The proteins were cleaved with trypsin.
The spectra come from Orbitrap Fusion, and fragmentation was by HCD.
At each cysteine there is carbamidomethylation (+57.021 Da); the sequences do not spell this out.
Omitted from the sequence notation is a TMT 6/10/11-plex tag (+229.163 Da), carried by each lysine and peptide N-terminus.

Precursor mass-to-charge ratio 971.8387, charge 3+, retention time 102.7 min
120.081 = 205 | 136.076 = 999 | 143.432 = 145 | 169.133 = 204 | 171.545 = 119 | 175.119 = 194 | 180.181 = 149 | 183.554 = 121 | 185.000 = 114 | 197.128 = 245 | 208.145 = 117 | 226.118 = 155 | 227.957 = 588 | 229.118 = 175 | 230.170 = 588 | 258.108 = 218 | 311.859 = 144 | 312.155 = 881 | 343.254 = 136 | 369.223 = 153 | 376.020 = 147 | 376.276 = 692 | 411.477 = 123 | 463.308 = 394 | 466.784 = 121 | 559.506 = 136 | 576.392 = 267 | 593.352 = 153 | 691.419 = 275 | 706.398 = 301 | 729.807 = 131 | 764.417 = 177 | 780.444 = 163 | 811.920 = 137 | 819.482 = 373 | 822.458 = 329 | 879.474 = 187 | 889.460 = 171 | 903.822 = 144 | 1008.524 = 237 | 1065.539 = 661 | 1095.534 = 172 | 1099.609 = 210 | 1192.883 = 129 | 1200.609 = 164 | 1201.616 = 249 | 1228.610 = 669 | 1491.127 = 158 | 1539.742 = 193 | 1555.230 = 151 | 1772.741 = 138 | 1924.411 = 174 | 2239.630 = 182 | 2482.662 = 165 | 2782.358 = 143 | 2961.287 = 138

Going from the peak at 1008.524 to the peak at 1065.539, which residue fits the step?
Gap 57.015: glycine (G), residue mass 57.021.

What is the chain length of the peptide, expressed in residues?
21 residues in total.

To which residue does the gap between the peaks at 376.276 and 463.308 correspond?
Peak-to-peak difference 87.032; matches serine (S), residue mass 87.032.

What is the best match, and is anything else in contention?
ISYSQAEGYPVDLYYLMDLSK
Estimated confidence: 0.99
Could also be: -

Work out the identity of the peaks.
136.076 = Imm-Y, 230.170 = intact tag, 258.108 = int. AEG, 312.155 = int. PVD, 343.254 = b(1), 376.276 = y(1), 463.308 = y(2), 576.392 = y(3), 593.352 = b(3), 691.419 = y(4), 822.458 = y(5), 879.474 = b(6), 1008.524 = b(7), 1065.539 = b(8), 1200.609 = a(9), 1228.610 = b(9), 1539.742 = b(12)

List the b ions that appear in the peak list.
b1, b3, b6, b7, b8, b9 and b12.

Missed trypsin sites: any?
None present.